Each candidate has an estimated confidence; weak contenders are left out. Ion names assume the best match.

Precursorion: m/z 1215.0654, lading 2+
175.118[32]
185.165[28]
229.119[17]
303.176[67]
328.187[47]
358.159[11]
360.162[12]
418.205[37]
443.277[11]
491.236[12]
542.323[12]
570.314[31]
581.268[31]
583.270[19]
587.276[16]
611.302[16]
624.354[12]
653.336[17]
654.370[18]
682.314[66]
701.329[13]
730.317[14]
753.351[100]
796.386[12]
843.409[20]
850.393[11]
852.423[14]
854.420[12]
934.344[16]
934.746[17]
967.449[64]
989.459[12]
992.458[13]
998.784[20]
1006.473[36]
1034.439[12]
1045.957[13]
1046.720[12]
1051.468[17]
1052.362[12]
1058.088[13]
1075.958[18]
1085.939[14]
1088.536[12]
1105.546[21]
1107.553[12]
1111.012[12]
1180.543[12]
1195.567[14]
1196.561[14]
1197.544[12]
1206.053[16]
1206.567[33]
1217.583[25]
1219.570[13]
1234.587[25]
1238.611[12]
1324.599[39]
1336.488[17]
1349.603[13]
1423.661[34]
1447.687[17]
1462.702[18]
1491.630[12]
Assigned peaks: y1 +R (175.118) | y2 +Q (303.176) | y3 +D (418.205) | y4 +Y (581.268) | y5 +T (682.314) | y6 +A (753.351) | y7 +V (852.423) | y8 +D (967.449) | y10 +DI (1195.567) | y11 +E (1324.599) | y12 +V (1423.661) | y18++ (1051.468) | b3 +LVD (328.187) | b5 +LE (570.314) | b8 +TGD (843.409) | b9 +Y (1006.473) | b10 +V (1105.546) | b11 +E (1234.587) | b12 +D (1349.603) | b13 +I (1462.702) | a2 (185.165) | precursor-H2O++ (1206.053) | precursor-NH3++ (1206.567) | internal DL (229.119) | internal DLE (358.159) | y10 M+1 (1196.561)
Best match: LVDLETGDYVEDIDVATYDQR - 0.99
Modifications: none; Elemental formula: C105H161N25O41; Calculated mass: 2428.1282 Da; Precursor mass error: -4.9 ppm; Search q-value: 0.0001; Observed mass: 2428.116 Da

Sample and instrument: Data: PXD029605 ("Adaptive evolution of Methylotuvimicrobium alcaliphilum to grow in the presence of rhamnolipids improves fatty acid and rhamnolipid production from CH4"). Sample from Methylotuvimicrobium alcaliphilum 20Z. Conditions of this sample: material: cells; medium: Pi medium with methane. Digestion of the proteins employed trypsin. Instrument for these spectra: 6550 iFunnel Q-TOF LC/MS.